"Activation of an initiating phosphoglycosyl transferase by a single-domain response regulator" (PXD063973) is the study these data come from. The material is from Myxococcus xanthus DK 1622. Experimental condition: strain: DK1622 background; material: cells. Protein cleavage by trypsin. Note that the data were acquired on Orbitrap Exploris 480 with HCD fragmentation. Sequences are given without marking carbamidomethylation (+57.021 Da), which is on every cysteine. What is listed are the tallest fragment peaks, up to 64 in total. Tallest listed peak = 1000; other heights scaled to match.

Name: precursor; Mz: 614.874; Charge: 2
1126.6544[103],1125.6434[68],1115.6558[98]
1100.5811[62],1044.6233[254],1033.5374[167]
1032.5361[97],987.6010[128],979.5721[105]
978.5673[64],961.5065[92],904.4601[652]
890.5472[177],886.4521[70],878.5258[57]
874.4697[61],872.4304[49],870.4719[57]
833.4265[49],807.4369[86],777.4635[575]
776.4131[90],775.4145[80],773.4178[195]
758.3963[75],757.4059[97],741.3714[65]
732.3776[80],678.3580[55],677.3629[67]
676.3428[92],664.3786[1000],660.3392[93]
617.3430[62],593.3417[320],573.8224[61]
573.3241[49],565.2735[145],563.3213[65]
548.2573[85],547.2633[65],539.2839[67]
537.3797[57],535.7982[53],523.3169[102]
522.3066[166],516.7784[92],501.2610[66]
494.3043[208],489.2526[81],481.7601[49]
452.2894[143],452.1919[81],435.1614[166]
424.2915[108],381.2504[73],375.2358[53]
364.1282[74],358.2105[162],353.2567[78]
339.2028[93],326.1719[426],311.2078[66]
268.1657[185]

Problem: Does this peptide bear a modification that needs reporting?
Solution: The answer is no.

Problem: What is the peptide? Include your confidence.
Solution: LAGPLLAAFTVR
Confidence in the match: firm, 99%
Next best: none close

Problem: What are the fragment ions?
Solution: 268.1657 internal-GPL, 311.2078 a4, 339.2028 b4, 358.2105 y3-NH3, 375.2358 y3, 381.2504 internal-GPLL, 424.2915 a5, 452.2894 b5, 494.3043 y9(2+), 522.3066 y4, 593.3417 y5, 664.3786 y6, 777.4635 y7, 890.5472 y8, 987.6010 y9, 1044.6233 y10, 1115.6558 y11
Likely also present: QHDALLGAEDPKLSEMALLASVVHTYQK [z=5] - 452.1919 b4, 539.2839 y4, 565.2735 b5, 676.3428 y5, 678.3580 b6, 775.4145 y6, 961.5065 y8